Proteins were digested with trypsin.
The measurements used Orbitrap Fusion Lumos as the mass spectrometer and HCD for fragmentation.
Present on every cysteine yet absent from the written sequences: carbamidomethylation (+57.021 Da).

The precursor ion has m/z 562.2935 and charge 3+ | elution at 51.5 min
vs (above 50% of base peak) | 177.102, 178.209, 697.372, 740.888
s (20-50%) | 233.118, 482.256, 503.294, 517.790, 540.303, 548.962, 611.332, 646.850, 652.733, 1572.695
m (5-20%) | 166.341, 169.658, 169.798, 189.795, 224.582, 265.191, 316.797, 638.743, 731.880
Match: GFSTATDLADYLVRR
Certainty: 90%
Modifications: none; Intensity explained: 45%; Cleavages seen: 5 of 14; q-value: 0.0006; Order not fixed by the main ion series: G1-F2, T6-D7, L8-R15
Assigned peaks:
y8(2+): 503.294
y10(2+): 611.332
y11(2+): 646.850
y12(2+): 697.372
y13(2+): 740.888
y13-H2O(2+): 731.880
a2: 177.102